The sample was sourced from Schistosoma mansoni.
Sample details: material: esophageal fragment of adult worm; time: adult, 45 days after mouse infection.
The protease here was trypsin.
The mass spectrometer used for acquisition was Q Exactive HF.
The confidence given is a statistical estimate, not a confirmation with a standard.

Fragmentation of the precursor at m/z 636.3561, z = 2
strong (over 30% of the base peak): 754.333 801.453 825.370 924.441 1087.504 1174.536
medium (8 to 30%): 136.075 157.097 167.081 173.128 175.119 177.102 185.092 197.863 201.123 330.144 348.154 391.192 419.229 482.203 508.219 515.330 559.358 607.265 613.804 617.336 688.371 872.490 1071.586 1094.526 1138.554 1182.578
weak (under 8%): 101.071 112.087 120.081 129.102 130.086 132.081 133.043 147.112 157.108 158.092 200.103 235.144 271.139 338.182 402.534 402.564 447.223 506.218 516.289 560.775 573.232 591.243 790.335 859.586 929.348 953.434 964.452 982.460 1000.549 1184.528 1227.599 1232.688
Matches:
  TVAQAIATAAQAR	0.99
Modified residues: none
Mass error: -1.3 ppm
Intensity explained: 20%
Backbone bonds with an ion: 8 of 12
Source protein: Pre-mRNA processing protein prp39-related (A0A3Q0KT32)
Protein positions: 480-492
Taxon: Schistosoma mansoni
Residues the ladder does not order: T1-V2, A9-A12
Annotation:
y8	801.453
y9	872.490
y7	688.371
y1	175.119
a2	173.128
y11	1071.586
y6	617.336
b2	201.123
y5	516.289
y10	1000.549
y1-NH3	158.092
Q immonium	101.071
y1-H2O	157.108
R-NH3 immonium	112.087